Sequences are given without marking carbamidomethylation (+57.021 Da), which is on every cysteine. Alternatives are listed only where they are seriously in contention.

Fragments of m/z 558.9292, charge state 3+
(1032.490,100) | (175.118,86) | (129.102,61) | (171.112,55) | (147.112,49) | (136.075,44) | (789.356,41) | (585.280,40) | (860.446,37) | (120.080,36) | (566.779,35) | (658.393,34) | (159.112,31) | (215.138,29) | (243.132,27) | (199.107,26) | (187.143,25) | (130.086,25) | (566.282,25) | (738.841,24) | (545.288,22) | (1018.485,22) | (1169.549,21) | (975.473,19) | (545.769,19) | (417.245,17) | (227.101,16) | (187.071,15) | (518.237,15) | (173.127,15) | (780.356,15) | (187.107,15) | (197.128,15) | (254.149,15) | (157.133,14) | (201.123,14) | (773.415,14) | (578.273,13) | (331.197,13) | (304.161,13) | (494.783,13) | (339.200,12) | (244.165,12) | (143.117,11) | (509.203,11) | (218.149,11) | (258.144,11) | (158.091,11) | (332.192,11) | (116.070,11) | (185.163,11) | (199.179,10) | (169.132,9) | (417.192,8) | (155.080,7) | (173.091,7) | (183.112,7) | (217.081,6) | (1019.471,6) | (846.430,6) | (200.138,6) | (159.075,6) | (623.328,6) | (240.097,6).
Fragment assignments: Imm-Y 136.08; y1-NH3 158.09; int. TG 159.08; a2 171.11; y1 175.12; b2 199.11; int. LE-CO 215.14; int. LE 243.13; y2 304.16; y3 417.25; b10^2 509.20; y10^2 585.28; y5 658.39; y13^2 738.84; y6 773.42; y14-H2O^2 780.36; y14^2 789.36; y7 860.45; y8 975.47; y9 1032.49; y10 1169.55
Top candidate: PTGSYHGDSDLQLER [very strong]
Cleavages seen: 11 of 14 | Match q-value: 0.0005 | Specificity: one end was not made by the enzyme

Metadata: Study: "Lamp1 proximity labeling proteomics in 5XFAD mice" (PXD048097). organism=Mus musculus. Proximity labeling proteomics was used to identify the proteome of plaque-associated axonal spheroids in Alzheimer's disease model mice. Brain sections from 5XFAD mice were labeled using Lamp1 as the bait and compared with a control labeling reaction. The sample: treatment: proximity labeling with Lamp1 bait. Peptides were generated by digestion with trypsin. For these measurements the instrument was Q Exactive and fragmentation was done by HCD.